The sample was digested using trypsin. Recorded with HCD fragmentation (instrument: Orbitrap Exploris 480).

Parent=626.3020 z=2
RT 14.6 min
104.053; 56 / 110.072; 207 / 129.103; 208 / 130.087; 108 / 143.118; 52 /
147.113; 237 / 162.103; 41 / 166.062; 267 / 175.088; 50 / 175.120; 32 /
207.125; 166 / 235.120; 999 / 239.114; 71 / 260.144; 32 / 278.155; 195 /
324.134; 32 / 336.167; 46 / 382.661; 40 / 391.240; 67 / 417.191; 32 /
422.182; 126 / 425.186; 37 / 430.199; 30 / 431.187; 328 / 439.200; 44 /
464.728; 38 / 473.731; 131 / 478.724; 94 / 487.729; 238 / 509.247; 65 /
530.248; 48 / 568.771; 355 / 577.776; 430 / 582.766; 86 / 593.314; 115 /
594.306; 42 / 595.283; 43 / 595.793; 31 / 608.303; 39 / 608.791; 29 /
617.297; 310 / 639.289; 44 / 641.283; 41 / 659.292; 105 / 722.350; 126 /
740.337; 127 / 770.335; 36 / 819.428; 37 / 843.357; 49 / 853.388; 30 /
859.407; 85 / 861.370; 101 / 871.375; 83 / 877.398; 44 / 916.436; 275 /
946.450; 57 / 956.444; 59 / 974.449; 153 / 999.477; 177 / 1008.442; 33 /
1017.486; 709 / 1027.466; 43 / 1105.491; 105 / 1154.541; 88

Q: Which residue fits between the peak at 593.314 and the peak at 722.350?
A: The spacing of 129.036 matches glutamate (E), whose residue mass is 129.043.

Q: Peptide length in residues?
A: 10 residues.

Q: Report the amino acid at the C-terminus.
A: K, lysine.

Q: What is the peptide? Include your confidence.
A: PHTGHEW(ox)LMK, 99%

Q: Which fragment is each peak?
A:
- b2, 235.120
- y8, 1017.486
- y9^2, 577.776
- y9-H2O^2, 568.771
- b7^2, 431.187
- precursor-H2O^2, 617.297
- y7, 916.436
- b8^2, 487.729
- y1, 147.113
- y1-H2O, 129.103
- imm H, 110.072
- y2, 278.155
- y8-H2O, 999.477
- a2, 207.125
- b8, 974.449
- b7-H2O^2, 422.182
- y5, 722.350
- y4, 593.314
- y1-NH3, 130.087
- b6, 659.292
- b9, 1105.491
- b7, 861.370
- b8-H2O^2, 478.724
- y9, 1154.541
- internal HT, 239.114
- y3, 391.240
- y8^2, 509.247
- b8-H2O, 956.444
- a8, 946.450
- imm M, 104.053
- b7-H2O, 843.357
- b5, 530.248
- b3, 336.167
- b6-H2O, 641.283
- internal GHE, 324.134
- y2-H2O, 260.144

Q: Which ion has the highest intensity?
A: The ion b2 accounts for m/z 235.120: the first 2 residues (PH), charge 1+.

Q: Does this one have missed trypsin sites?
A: No.

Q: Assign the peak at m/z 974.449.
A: Identity of m/z 974.449: b8 - the first 8 residues (PHTGHEWL), charge 1+.